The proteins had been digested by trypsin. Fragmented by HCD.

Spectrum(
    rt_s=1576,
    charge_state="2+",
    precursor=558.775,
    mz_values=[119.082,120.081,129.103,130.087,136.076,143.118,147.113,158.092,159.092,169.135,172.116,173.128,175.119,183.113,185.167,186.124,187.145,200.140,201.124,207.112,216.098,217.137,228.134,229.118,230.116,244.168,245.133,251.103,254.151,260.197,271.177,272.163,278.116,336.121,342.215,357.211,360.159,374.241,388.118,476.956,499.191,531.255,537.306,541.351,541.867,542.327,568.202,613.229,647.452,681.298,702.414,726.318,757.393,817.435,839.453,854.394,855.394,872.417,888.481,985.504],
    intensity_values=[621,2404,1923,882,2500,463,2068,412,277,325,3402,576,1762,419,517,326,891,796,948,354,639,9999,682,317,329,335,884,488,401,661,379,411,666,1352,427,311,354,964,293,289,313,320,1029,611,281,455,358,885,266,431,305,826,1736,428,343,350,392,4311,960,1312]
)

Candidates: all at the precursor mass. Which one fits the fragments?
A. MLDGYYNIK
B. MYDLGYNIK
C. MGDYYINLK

The answer is A, MLDGYYNIK. For the b and y ions, the match counts are 9 for A, 5 for B and 5 for C.

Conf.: very high, 99%
Peaks accounted for:
147.11 → y1 +K
260.20 → y2 +I
374.24 → y3 +N
537.31 → y4 +Y
757.39 → y6 +GY
872.42 → y7 +D
985.50 → y8 +L
245.13 → b2 +ML
360.16 → b3 +D
129.10 → y1-H2O
130.09 → y1-NH3
357.21 → y3-NH3
855.39 → y7-NH3
217.14 → a2
200.14 → internal-NI-CO
201.12 → internal-LD-CO
228.13 → internal-NI
229.12 → internal-LD
278.12 → internal-YN
336.12 → internal-DGY
136.08 → Imm-Y